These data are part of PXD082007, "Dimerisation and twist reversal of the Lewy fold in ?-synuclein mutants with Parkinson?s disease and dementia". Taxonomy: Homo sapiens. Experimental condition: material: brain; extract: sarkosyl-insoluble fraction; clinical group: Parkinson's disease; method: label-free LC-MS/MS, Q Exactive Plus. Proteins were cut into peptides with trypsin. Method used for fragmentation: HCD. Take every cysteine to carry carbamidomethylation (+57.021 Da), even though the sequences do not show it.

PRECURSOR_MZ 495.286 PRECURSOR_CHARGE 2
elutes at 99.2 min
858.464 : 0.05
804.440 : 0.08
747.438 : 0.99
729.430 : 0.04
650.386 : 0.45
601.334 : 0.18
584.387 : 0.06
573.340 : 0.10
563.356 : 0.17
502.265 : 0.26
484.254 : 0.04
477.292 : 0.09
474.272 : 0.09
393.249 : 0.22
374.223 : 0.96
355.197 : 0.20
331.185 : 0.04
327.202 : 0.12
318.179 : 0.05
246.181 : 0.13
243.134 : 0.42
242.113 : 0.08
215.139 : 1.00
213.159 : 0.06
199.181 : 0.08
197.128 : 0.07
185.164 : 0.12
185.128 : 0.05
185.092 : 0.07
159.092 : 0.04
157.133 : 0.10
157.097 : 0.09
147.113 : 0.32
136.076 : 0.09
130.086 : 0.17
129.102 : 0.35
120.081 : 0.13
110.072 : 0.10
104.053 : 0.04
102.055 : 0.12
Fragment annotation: 147.113: y1 +K | 246.181: y2 +V | 393.249: y3 +F | 563.356: y5 +GI | 650.386: y6 +S | 747.438: y7 +P | 374.223: y7++ | 243.134: b2 +LE | 129.102: y1-H2O | 130.086: y1-NH3 | 729.430: y7-H2O | 858.464: y8-H2O | 215.139: a2 | 157.097: PS-CO internal | 185.092: PS internal | 242.113: PSG internal | 318.179: GIF internal | 355.197: PSGI internal | 502.265: PSGIF internal | 601.334: PSGIFV internal | 102.055: imm E | 120.081: imm F
Suggested sequence: LEPSGIFVK [confident]
Modified residues: none
Formula: C47H76N10O13
Calculated monoisotopic mass: 988.5593 Da
Bonds covered: 6 of 8
Protein: Multiple PDZ domain protein (MPDZ, O75970)
Residues: 400-408
Measured neutral mass: 988.557 Da
Order not shown by the fragments: L1-E2, G5-I6